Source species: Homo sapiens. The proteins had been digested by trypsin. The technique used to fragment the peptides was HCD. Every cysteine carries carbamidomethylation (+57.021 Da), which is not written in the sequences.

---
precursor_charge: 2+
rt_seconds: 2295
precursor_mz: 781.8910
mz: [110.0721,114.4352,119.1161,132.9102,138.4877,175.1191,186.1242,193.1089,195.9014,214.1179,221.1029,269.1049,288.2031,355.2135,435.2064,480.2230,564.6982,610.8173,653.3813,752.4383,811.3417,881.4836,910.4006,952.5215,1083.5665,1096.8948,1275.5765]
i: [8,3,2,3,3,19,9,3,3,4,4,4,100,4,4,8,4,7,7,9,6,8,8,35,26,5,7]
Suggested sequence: NVEHMAEVHIDIR
How sure: 99%
Modified residues: none; Chemical formula: C66H107N21O21S; Theoretical neutral mass: 1561.7671 Da; Mass error: +0.2 ppm; Matched intensity: 87%; Bond coverage: 9 of 12; Neutral mass: 1561.767 Da; Order not fixed by the main ion series: N1-V2, H9-D11
Peak assignments:
- 175.1191: y1
- 288.2031: y2
- 653.3813: y5
- 752.4383: y6
- 881.4836: y7
- 952.5215: y8
- 1083.5665: y9
- 610.8173: y10^2
- 214.1179: b2
- 480.2230: b4
- 811.3417: b7
- 910.4006: b8
- 1275.5765: b11
- 186.1242: a2
- 269.1049: HM internal
- 110.0721: imm. H